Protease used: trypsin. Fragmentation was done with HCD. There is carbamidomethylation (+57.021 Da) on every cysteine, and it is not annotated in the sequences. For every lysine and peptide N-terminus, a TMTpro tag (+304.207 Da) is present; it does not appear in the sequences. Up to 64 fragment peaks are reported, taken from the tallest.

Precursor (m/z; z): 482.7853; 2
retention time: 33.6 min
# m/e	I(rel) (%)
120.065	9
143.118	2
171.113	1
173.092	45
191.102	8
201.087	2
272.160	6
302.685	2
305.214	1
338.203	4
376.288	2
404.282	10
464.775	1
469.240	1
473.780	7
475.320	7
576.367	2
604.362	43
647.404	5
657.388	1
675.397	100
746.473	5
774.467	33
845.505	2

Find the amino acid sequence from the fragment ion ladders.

Converting the precursor at m/z 482.7853 (2+) to neutral mass gives 963.556 Da.

b fragments, read from the N-terminus, starting with one proton (1.007):
b1 404.282: +403.275 = V with the terminal +304.21
b2 475.320: +71.038 = A
b3 604.362: +129.042 = E
b4 675.397: +71.035 = A
b5 774.467: +99.070 = V
b6 845.505: +71.038 = A
(MH+ - H2O) less the final b ion: 101.05 = T

VAEAVAT matches; calculated mass 963.556 Da.

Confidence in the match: 0.99
Explained peaks: 120.065: y(1), 143.118: int AV-CO, 171.113: int AV, 173.092: y(2)-H2O, 191.102: y(2), 201.087: int AE, 272.160: y(3)-H2O, 305.214: cleaved tag, 376.288: a(1), 404.282: b(1), 473.780: precursor-H2O²⁺, 475.320: b(2), 576.367: a(3), 604.362: b(3), 647.404: a(4), 657.388: b(4)-H2O, 675.397: b(4), 746.473: a(5), 774.467: b(5), 845.505: b(6)